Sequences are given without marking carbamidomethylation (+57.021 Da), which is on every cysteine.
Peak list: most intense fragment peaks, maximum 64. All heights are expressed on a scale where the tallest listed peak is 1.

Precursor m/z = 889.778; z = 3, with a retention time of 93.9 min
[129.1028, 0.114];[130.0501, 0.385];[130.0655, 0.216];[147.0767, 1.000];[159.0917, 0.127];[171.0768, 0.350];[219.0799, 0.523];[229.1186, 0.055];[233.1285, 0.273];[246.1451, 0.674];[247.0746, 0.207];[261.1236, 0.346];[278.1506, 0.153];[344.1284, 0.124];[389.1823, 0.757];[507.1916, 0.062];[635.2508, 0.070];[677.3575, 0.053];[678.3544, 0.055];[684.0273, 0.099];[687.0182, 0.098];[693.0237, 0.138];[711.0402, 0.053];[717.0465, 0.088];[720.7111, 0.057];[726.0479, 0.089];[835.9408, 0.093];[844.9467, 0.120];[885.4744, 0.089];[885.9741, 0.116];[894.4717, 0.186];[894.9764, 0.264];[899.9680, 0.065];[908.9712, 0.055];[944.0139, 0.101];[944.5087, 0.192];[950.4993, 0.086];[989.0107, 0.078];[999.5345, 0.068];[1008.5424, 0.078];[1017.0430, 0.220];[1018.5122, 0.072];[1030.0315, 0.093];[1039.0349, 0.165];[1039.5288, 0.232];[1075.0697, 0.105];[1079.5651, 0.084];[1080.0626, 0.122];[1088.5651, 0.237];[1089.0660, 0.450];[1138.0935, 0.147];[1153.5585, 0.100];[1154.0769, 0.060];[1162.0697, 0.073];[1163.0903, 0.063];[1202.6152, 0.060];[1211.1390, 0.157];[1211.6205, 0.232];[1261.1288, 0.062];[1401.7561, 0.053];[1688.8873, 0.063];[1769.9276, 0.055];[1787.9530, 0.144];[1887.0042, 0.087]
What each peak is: 147.0767 [y1+], 389.1823 [internal PYQ], 246.1451 [y2+], 219.0799 [a2+], 130.0501 [y1-NH3+], 261.1236 [internal PY], 233.1285 [internal PY-CO], 894.9764 [y16++], 1211.6205 [b21++], 1017.0430 [y18++], 247.0746 [b2+], 1211.1390 [y21++], 159.0917 [imm(W)], 344.1284 [b3+], 885.9741 [y16-H2O++], 1153.5585 [b20-NH3++], 1008.5424 [y18-NH3++], 1162.0697 [b20++], 1018.5122 [b18++], 635.2508 [b5+], 507.1916 [b4+], 1261.1288 [b22++], 1202.6152 [b21-H2O++], 1154.0769 [y20-NH3++], 908.9712 [b16-NH3++], 229.1186 [y2-NH3+]
Shortlist:
1. DMPYQPFSKGDRLGKISDWTVVQ 90%
PTMs: none; Calculated monoisotopic mass: 2666.3163 Da; Explained intensity: 56%; Backbone bonds with an ion: 9 of 22; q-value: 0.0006; Source protein: Eukaryotic translation initiation factor 3 subunit D (LOC113492047, A0A7E5VA16); Taxon: Trichoplusia ni; Precursor neutral mass: 2666.312 Da; Residues whose order the peaks leave open: D1-M2, P6-F7, S8-D18, W19-T20

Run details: The origin of the sample is Trichoplusia ni. Cleaved with Asp-N. These are HCD spectra acquired on Orbitrap Exploris 480.